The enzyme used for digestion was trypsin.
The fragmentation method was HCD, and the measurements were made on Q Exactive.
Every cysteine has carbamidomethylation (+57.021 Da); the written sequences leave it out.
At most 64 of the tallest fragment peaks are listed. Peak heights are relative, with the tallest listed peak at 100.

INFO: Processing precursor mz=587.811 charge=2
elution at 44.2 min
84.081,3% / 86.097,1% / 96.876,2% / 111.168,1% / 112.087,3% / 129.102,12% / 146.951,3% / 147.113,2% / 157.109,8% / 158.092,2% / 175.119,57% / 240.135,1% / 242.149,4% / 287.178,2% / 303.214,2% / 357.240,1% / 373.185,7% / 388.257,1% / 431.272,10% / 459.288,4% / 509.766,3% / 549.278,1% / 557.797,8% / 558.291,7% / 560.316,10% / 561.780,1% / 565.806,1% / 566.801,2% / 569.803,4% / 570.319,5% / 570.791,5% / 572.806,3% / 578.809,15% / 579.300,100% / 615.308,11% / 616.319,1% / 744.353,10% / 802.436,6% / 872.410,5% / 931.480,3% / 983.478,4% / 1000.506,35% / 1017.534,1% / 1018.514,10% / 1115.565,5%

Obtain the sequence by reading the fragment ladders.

A neutral mass of 1173.607 Da follows from the precursor at m/z 587.811 with charge 2+.

y ions in order from the C-terminus, measured from water plus a proton (19.018):
y1 175.119: +156.101 = R
y2 303.214: +128.095 = K
y3 431.272: +128.058 = Q
y4 560.316: +129.044 = E
y6 802.436: +242.120 = a gap that fits E + L/I, or K + N, or N + Q (order open)
y7 931.480: +129.044 = E
y8 1018.514: +87.034 = S
What is left from the last y ion to MH+: 156.10 = R

From a start of one proton (1.007), the b ions read from the N-terminal end:
b? 373.185: +372.178 = maybe W + W
b? 615.308: +242.123 = a gap that fits E + L/I, or K + N (order open)
b? 744.353: +129.045 = E
b? 872.410: +128.057 = Q
b? 1000.506: +128.096 = K
End of the b ladder to MH+ - H2O: 156.10 = R

Putting the steps together: RSE<gap 242.123>EQKR. This is not a full sequence.

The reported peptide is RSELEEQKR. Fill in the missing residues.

242.123: LE, 242.127 by calculation
Peptide mass: 1173.610 Da (calculated).

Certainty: 0.99
Matched peaks:
- y1, 175.12
- y2, 303.21
- y3, 431.27
- y4, 560.32
- y6, 802.44
- y7, 931.48
- y8, 1018.51
- y8^2+, 509.77
- b3, 373.19
- b5, 615.31
- b6, 744.35
- b7, 872.41
- b8, 1000.51
- y1-18, 157.11
- y1-17, 158.09
- b8-17, 983.48
- parent-18^2+, 578.81
- parent-17^2+, 579.30
- Imm-K-17, 84.08
- Imm-L/I, 86.10
- Imm-R-17, 112.09